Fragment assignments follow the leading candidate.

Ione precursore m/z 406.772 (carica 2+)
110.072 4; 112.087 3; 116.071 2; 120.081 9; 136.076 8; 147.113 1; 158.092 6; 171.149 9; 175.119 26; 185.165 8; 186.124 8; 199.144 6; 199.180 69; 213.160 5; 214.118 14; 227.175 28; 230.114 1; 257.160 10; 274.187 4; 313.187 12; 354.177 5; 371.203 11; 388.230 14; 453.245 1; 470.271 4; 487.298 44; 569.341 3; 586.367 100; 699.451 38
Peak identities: 175.119: y1 +R, 274.187: y2 +V, 388.230: y3 +N, 487.298: y4 +V, 586.367: y5 +V, 699.451: y6 +L, 227.175: b2 +IL, 158.092: y1-NH3, 257.160: y2-NH3, 371.203: y3-NH3, 470.271: y4-NH3, 569.341: y5-NH3, 199.180: a2, 171.149: int VV-CO, 185.165: int LV-CO, 186.124: int VN-CO, 199.144: int VV, 213.160: int LV, 214.118: int VN, 313.187: int VVN, 112.087: imm R-NH3
Possible identities:
- ILVVNVR: 99%
Modified residues: none
Intensity explained: 93%
Backbone bonds with an ion: 6 of 6
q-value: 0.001
Measured neutral mass: 811.529 Da

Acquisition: Species sampled: Synechococcus elongatus PCC 7942 = FACHB-805. Sample details: strain: PCC 7942; material: isolated thylakoid membranes; genotype: wild type; medium: BG11; treatment: growth light (40 µmol photons m-2 s-1); time: 14 days. enzyme=trypsin. Note that the instrument was Q Exactive.